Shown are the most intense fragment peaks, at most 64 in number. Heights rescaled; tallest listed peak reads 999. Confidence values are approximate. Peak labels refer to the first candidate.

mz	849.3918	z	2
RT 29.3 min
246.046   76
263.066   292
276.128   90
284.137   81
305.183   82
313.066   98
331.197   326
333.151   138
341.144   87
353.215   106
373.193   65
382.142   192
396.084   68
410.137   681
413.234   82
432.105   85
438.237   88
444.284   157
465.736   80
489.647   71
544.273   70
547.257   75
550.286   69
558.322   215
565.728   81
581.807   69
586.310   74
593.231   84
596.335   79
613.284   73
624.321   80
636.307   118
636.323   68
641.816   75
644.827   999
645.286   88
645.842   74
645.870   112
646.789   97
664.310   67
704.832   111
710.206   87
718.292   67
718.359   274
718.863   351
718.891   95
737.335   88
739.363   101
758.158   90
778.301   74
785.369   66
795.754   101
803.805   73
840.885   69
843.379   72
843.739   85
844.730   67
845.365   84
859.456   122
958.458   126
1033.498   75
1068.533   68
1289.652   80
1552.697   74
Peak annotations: {"263.07": "b(2)+", "331.20": "y(3)+", "382.14": "a(3)+", "410.14": "b(3)+", "444.28": "y(4)+", "558.32": "y(5)+", "636.32": "y(12)-NH3++", "644.83": "y(12)++", "718.36": "y(13)++", "718.86": "y(13)++ isotope", "840.89": "parent-NH3++", "859.46": "y(8)+"}
Suggested sequence: DM[Oxidation]FPQGFETANLPSK
How sure: 90%
Formula: C75H112N18O25S | Calculated monoisotopic mass: 1696.7767 Da | Intensity explained: 46% | Bond coverage: 6 of 14 | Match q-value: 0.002 | Measured neutral mass: 1696.769 Da

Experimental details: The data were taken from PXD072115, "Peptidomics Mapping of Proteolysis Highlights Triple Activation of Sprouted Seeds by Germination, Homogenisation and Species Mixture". Endogenous peptides loaded on EvoTips; EvoSep One 30 samples-per-day method on a C18 Endurance column (15 cm), 44 min gradient; timsTOF Pro positive mode with TIMS and PASEF data-dependent acquisition, m/z 100-1700. The spectra were recorded on timsTOF Pro.